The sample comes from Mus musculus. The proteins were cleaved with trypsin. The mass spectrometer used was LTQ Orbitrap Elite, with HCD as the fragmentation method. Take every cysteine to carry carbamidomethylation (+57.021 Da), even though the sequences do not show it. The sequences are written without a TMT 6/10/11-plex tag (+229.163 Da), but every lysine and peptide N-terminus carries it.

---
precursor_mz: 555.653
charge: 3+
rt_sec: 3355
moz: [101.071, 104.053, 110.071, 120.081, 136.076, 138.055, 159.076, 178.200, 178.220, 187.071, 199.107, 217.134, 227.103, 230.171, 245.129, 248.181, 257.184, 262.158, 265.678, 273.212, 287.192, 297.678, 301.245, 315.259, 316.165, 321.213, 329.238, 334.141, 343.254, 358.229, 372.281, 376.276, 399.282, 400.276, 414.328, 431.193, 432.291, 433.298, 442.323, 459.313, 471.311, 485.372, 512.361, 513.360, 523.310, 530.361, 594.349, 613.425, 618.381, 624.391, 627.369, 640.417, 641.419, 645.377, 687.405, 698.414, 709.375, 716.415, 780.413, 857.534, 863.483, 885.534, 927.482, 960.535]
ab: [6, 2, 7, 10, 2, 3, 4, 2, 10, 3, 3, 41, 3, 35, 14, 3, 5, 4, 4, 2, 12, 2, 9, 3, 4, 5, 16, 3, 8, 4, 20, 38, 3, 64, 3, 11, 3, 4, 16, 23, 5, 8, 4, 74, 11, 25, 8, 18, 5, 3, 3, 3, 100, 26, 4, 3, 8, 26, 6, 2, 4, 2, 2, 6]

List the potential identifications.
GLLQQSNTMSK, probability 95%

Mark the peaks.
[(376.276, "y1"), (594.349, "y3"), (297.678, "y3^2+"), (287.192, "b1"), (400.276, "b2"), (513.360, "b3"), (641.419, "b4"), (624.391, "b4-17"), (372.281, "a2"), (613.425, "a4"), (101.071, "immonium Q"), (104.053, "immonium M"), (230.171, "cleaved tag")]